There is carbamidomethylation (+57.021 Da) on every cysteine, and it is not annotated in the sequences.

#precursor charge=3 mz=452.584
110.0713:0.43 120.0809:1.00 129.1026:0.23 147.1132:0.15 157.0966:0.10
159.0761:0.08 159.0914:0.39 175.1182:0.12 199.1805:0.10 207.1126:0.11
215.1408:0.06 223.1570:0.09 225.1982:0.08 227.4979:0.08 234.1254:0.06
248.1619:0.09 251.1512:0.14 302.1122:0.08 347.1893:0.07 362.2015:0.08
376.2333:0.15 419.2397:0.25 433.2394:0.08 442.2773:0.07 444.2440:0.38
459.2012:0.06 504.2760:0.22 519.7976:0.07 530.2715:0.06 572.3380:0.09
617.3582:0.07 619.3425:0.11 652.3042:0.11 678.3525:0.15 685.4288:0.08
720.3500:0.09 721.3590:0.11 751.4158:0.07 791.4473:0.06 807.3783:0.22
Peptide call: [Delta:H(2)C(2)]-VLHFSEIAANTK (probable, 85%) / other (outside chance, 15%)
Modifications: an acetaldehyde adduct on the N-terminus
Monoisotopic mass: 1354.7245 Da
Share of listed intensity explained: 43%
Cleavages seen: 7 of 11
Precursor neutral mass: 1354.730 Da
Peak annotations: 110.07: H immonium, 120.08: F immonium, 129.10: y1-H2O, 147.11: y1, 248.16: y2, 362.20: y3, 376.23: b3, 433.24: y4, 504.28: y5, 617.36: y6, 721.36: b6-H2O

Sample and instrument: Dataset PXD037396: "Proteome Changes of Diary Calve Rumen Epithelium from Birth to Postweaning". This sample is of Bos taurus origin. Sample conditions: strain: Holstein; material: rumen epithelium. The digesting enzyme was trypsin. Tandem mass spectra were obtained on Q Exactive HF by means of HCD fragmentation.